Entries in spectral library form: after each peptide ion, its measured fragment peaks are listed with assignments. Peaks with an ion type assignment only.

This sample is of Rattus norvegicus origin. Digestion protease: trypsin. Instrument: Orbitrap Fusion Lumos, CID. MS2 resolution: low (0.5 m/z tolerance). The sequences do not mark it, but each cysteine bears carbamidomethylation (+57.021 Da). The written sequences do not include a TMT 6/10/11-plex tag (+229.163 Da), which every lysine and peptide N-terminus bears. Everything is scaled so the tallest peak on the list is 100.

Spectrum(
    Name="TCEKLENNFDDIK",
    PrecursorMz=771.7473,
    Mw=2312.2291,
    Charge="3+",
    peak_list=[(331.26, 3, "b1"), (376.25, 10, "y1"), (489.33, 48, "y2"), (490.20, 9, "y2 isotope"), (545.92, 7, "b5²⁺"), (604.31, 20, "y3"), (605.29, 7, "y3 isotope"), (610.53, 26, "b6²⁺"), (620.23, 5, "b3"), (667.31, 8, "b7²⁺"), (719.46, 15, "y4"), (720.48, 3, "y4 isotope"), (724.56, 23, "b8²⁺"), (766.11, 30, "parent-H2O³⁺"), (798.11, 10, "b9²⁺"), (855.37, 23, "b10²⁺"), (866.46, 8, "y5"), (867.43, 3, "y5 isotope"), (913.22, 100, "b11²⁺"), (969.69, 12, "b12²⁺"), (980.49, 6, "y6"), (992.18, 9, "y12²⁺"), (1094.54, 10, "y7"), (1095.47, 4, "y7 isotope")]
)
Chance of being right: 99%

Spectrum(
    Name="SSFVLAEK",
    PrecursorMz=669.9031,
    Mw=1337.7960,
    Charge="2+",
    peak_list=[(317.29, 20, "b1"), (359.22, 9, "y1-NH3"), (376.19, 81, "a2 or y1"), (404.20, 17, "b2"), (505.26, 36, "y2"), (523.28, 17, "a3"), (551.31, 60, "b3"), (576.37, 92, "y3"), (650.35, 97, "b4"), (651.42, 29, "b4 isotope"), (660.98, 100, "parent-H2O²⁺"), (689.44, 94, "y4"), (763.43, 72, "b5"), (788.46, 57, "y5"), (834.50, 51, "b6"), (935.60, 26, "y6"), (963.53, 66, "b7"), (1022.62, 47, "y7")]
)
Chance of being right: 99%